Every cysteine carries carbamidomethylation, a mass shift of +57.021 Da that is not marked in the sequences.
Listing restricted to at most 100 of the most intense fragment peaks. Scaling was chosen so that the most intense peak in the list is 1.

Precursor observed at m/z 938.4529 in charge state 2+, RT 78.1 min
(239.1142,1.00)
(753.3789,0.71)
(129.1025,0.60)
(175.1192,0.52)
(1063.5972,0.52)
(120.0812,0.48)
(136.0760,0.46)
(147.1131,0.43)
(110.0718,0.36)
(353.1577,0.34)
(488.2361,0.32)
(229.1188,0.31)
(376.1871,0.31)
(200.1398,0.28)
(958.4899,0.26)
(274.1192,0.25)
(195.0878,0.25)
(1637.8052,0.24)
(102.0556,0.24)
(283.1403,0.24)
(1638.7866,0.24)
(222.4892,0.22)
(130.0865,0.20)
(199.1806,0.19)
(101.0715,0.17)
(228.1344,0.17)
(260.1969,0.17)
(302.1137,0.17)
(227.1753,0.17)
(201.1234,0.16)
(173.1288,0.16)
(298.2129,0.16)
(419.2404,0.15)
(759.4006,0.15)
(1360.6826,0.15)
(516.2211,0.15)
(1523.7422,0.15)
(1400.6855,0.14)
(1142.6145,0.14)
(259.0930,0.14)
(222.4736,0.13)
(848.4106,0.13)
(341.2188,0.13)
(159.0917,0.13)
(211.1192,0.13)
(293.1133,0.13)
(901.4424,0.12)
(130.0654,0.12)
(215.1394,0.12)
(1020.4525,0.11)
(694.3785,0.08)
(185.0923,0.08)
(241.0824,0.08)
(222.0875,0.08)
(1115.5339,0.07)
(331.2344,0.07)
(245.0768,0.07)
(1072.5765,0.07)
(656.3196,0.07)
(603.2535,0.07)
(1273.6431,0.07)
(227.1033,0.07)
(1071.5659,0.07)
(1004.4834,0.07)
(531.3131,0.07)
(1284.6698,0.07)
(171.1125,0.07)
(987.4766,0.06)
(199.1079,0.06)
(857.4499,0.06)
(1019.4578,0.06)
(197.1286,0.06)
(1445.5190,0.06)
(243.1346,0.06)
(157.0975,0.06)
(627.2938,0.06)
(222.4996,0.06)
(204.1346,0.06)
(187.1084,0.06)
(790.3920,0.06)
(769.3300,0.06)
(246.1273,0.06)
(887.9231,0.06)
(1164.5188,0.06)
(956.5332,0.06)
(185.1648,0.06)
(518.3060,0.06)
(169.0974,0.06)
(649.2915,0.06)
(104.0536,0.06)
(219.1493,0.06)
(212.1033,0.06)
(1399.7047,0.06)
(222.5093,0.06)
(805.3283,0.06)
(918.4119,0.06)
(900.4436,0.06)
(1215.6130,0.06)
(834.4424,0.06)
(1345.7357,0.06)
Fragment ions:
102.06  immonium E
104.05  immonium M
110.07  immonium H
129.10  y_1-H2O
130.09  y_1-NH3
136.08  immonium Y
147.11  y_1
211.12  a_2
239.11  b_2
260.20  y_2
331.23  y_3
353.16  b_3
516.22  b_4
531.31  y_5
603.25  b_5
694.38  y_6
753.38  y_13-H2O²⁺
805.33  b_7
857.45  y_7
887.92  y_15²⁺
918.41  b_8
958.49  y_8
1019.46  b_9
1071.57  y_9
1072.58  y_9 13C
1142.61  y_10
1164.52  b_10-H2O
1273.64  y_11
1360.68  y_12
1523.74  y_13
1637.81  y_14
Best hit: THNYSMAITYYEAALK
Confidence: 0.99
Modified residues: none; Error: +2.1 ppm; Bond coverage: 14 of 15; Protein: Tetratricopeptide repeat protein 21B (TTC21B, Q7Z4L5); Protein positions: 769-784

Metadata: The origin of the sample is Homo sapiens. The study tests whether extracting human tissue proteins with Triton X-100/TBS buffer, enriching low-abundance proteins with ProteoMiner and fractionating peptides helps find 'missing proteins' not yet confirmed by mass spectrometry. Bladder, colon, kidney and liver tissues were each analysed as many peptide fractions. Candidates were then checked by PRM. Sample conditions: material: bladder tissue; method: LC-MS/MS, Q Exactive HF. Proteolytic enzyme: trypsin. Fragmentation was carried out by HCD.